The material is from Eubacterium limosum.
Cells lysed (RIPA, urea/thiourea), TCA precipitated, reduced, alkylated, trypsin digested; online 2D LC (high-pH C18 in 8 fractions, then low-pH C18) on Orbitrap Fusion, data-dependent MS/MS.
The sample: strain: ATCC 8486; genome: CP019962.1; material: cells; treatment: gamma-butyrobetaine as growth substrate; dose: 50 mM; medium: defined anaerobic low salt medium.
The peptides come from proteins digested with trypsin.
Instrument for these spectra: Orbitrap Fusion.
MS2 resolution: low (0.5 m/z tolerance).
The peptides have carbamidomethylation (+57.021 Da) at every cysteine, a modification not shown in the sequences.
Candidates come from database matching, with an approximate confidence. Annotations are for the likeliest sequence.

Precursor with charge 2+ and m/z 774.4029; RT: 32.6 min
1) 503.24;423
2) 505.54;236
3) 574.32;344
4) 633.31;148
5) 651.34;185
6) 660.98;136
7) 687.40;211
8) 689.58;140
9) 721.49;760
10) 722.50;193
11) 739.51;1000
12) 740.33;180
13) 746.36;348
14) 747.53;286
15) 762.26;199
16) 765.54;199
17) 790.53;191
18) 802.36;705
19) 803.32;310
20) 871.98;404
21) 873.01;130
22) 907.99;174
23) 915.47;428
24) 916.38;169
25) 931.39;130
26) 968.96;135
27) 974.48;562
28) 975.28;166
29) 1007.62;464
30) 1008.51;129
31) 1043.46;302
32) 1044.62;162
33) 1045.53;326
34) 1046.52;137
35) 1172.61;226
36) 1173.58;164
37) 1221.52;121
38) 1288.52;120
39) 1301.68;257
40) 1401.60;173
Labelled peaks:
y4	503.24
y5	574.32
b5	633.31
y11^2+	651.34
y6	687.40
b6	746.36
precursor-H2O^2+	765.54
y7	802.36
y7 M+1	803.32
y8	915.47
y8 M+1	916.38
b8	974.48
y9	1043.46
y9 M+1	1044.62
b9	1045.53
b9 M+1	1046.52
y10	1172.61
y10 M+1	1173.58
b11	1288.52
y11	1301.68
b12	1401.60
Peptide: VFEEQIDLANELK (0.99)
Formula: C69H110N16O24
Calculated monoisotopic mass: 1546.7879 Da
Error: +2.2 ppm
Observed mass: 1546.791 Da
Order not fixed by the main ion series: V1-F2, N10-E11